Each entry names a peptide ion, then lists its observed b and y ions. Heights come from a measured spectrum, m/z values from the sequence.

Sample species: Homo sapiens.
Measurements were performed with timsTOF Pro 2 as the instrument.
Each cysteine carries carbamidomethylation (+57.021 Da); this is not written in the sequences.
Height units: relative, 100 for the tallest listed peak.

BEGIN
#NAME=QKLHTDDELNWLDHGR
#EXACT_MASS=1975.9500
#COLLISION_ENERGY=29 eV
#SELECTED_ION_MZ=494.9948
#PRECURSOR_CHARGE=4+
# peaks
299.159 / 26 <y5++>
369.199 / 27 <y3+>
449.220 / 45 <y7++>
484.226 / 26 <y4+>
484.228 / 15 <b8++>
507.304 / 20 <b4+>
570.283 / 10 <y9++>
597.310 / 100 <y5+>
597.791 / 41 <b10++>
685.310 / 36 <y11++>
783.390 / 15 <y6+>
804.363 / 22 <y13++>
873.416 / 16 <b14++>
897.433 / 15 <y7+>
967.448 / 19 <b8+>
END

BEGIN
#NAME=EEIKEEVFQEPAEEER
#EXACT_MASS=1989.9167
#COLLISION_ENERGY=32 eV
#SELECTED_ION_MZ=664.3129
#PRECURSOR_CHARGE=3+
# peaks
259.092 / 8 <b2+>
304.162 / 6 <y2+>
365.672 / 21 <y6++>
372.177 / 5 <b3+>
379.682 / 3 <b6++>
429.216 / 3 <b7++>
430.193 / 6 <y7++>
433.204 / 10 <y3+>
494.223 / 8 <y8++>
500.271 / 3 <b4+>
502.750 / 4 <b8++>
562.247 / 15 <y4+>
566.780 / 7 <b9++>
567.757 / 4 <y9++>
617.291 / 5 <y10++>
629.314 / 4 <b5+>
631.301 / 6 <b10++>
633.284 / 16 <y5+>
679.827 / 2 <b11++>
730.337 / 100 <y6+>
746.334 / 1 <y12++>
758.357 / 7 <b6+>
810.381 / 3 <y13++>
844.388 / 1 <b14++>
857.425 / 20 <b7+>
859.379 / 15 <y7+>
866.923 / 6 <y14++>
931.444 / 1 <y15++>
987.438 / 6 <y8+>
1004.494 / 5 <b8+>
1132.552 / 3 <b9+>
1134.506 / 2 <y9+>
1233.575 / 1 <y10+>
1261.595 / 3 <b10+>
END

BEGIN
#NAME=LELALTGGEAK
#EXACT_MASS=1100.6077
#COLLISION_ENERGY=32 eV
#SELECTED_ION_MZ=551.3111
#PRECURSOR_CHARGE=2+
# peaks
243.134 / 39 <b2+>
356.218 / 35 <b3+>
404.214 / 33 <y4+>
427.255 / 28 <b4+>
461.235 / 31 <y5+>
562.283 / 78 <y6+>
641.387 / 47 <b6+>
675.367 / 100 <y7+>
746.404 / 70 <y8+>
859.488 / 37 <y9+>
988.531 / 13 <y10+>
END

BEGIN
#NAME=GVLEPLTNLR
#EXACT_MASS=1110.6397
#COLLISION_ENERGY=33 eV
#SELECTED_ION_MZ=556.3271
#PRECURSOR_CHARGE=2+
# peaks
270.181 / 2 <b3+>
288.203 / 16 <y2+>
399.224 / 19 <b4+>
402.246 / 2 <y3+>
503.294 / 12 <y4+>
609.361 / 16 <b6+>
616.378 / 19 <y5+>
713.430 / 100 <y6+>
824.451 / 20 <b8+>
842.473 / 27 <y7+>
955.557 / 17 <y8+>
END

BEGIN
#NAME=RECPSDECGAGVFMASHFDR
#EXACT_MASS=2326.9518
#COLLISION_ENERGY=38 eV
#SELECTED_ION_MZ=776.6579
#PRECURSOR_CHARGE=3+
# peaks
290.146 / 59 <y2+>
437.672 / 75 <b7++>
446.182 / 80 <b3+>
505.729 / 92 <y8++>
543.234 / 48 <b4+>
546.198 / 75 <b9++>
555.263 / 55 <y9++>
574.273 / 62 <y4+>
581.716 / 86 <b10++>
583.774 / 51 <y10++>
610.227 / 41 <b11++>
659.761 / 98 <b12++>
661.305 / 98 <y5+>
732.342 / 100 <y6+>
792.340 / 49 <y14++>
863.383 / 13 <y7+>
874.336 / 31 <b7+>
1010.451 / 40 <y8+>
1034.367 / 51 <b8+>
1077.427 / 67 <b19++>
1091.388 / 39 <b9+>
1162.425 / 29 <b10+>
1166.541 / 56 <y10+>
1219.447 / 58 <b11+>
1318.515 / 21 <b12+>
END

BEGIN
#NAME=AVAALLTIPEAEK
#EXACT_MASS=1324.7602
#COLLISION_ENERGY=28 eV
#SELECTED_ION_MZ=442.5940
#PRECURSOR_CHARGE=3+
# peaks
287.148 / 62 <y5++>
313.187 / 20 <b4+>
347.193 / 30 <y3+>
426.271 / 31 <b5+>
476.235 / 30 <y4+>
539.355 / 17 <b6+>
573.288 / 100 <y5+>
686.372 / 38 <y6+>
END

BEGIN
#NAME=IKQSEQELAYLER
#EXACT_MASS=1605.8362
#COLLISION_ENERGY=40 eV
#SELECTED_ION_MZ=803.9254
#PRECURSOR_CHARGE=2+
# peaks
370.245 / 100 <b3+>
417.246 / 94 <y3+>
457.277 / 76 <b4+>
586.320 / 56 <b5+>
651.346 / 50 <y5+>
764.430 / 97 <y6+>
893.473 / 36 <y7+>
1021.531 / 38 <y8+>
1027.542 / 31 <b9+>
1150.574 / 63 <y9+>
1303.689 / 36 <b11+>
1365.664 / 29 <y11+>
END

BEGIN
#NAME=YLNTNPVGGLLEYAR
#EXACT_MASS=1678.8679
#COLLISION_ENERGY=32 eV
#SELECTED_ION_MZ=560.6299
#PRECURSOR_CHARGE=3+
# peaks
489.274 / 91 <y9++>
492.245 / 69 <b4+>
538.262 / 79 <y4+>
606.288 / 66 <b5+>
651.346 / 99 <y5+>
703.341 / 99 <b6+>
821.452 / 84 <y7+>
878.473 / 100 <y8+>
977.541 / 87 <y9+>
1289.685 / 60 <y12+>
END